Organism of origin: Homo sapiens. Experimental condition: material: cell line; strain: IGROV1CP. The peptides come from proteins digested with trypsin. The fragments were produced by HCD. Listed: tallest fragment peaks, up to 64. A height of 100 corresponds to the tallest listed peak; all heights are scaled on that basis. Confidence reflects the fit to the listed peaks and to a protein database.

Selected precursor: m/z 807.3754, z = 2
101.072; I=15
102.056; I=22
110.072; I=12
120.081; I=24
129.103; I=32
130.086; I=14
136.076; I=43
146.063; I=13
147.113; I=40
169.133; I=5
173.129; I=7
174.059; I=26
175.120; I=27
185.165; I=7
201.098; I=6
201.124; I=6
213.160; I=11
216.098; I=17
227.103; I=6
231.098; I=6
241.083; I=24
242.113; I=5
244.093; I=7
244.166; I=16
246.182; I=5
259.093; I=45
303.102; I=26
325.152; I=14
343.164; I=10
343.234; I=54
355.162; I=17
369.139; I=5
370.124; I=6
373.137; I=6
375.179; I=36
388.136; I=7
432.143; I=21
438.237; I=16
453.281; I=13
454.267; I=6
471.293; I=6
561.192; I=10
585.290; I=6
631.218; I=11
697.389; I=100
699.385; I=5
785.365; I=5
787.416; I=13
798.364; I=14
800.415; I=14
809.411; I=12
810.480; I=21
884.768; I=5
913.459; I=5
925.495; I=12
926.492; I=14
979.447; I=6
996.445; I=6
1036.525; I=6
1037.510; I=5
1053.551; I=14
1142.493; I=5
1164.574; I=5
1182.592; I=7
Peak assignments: y1 = 147.113, y2 = 246.182, y3 = 343.234, y4 = 471.293, y6 = 697.389, y7 = 810.480, y8 = 925.495, y9 = 1053.551, y10 = 1182.592, b1 = 174.059, b2 = 303.102, b3 = 432.143, b4 = 561.192, y1-H2O = 129.103, y1-NH3 = 130.086, y4-H2O = 453.281, y4-NH3 = 454.267, y9-NH3 = 1036.525, a1 = 146.063, parent-H2O^2 = 798.364, int QD-CO = 216.098, int PE = 227.103, int EE-CO = 231.098, int EE-H2O = 241.083, int QD = 244.093, int EE = 259.093, int PEQ = 355.162, int EEE-H2O = 370.124, int EQD = 373.137, int EEE = 388.136, immonium Q = 101.072, immonium E = 102.056, y8+i = 926.492
What it could be: {"[Acetyl]-MEEEQDLPEQPVK": 0.99}
PTMs: acetylation on the N-terminus
Molecular formula: C68H108N16O27S
Matched intensity: 64%
From protein: Protein phosphatase EYA3 (EYA3, Q99504)
Residues: 1-13
Taxon: Homo sapiens
Observed mass: 1612.736 Da
Stretches of unproven order: P8-E9